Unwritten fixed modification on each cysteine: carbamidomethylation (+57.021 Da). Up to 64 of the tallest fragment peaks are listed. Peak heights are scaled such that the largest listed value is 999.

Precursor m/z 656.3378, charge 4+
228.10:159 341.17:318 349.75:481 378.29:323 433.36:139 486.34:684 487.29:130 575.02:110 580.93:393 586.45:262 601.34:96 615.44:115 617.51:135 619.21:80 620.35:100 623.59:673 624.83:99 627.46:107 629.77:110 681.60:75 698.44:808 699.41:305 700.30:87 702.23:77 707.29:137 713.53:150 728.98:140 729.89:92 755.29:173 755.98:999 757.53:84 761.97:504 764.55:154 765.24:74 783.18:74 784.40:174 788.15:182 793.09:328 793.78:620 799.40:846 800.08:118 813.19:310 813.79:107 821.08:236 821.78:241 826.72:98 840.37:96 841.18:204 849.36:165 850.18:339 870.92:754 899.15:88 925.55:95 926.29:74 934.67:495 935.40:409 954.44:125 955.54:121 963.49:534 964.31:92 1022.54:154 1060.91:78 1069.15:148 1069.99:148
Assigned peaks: 799.40 y21³⁺ | 698.44 y6 | 870.92 b15²⁺ | 486.34 y4 | 623.59 b16³⁺ | 963.49 b17²⁺ | 934.67 b16²⁺ | 349.75 y6²⁺ | 580.93 b15³⁺ | 378.29 y7²⁺ | 341.17 b3 | 813.19 b14²⁺ | 699.41 y6 M+1 | 755.29 y7 | 228.10 b2 | 1069.15 b19²⁺ | 728.98 b12²⁺ | 707.29 y19³⁺ or b19-H2O³⁺ | 617.51 b5 | 487.29 y4 M+1 | 601.34 y5 | 925.55 b16-H2O²⁺
Proposed peptides: {"NLIYITCHLKVTPADQGPDPQNK": "firm, 99%"}
Mods: only the fixed ones
Calculated monoisotopic mass: 2621.3272 Da
Mass error: -1.9 ppm
Matched intensity: 51%
Backbone bonds with an ion: 10 of 22
Protein match: Zona pellucida sperm-binding protein 3 (ZP3, P79762)
Location: 289-311
Neutral mass: 2621.322 Da

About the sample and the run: Species: Gallus gallus. The proteins had been digested by trypsin. Analysis was carried out on LTQ Orbitrap Velos. The fragment scans are low resolution (about ±0.5 m/z).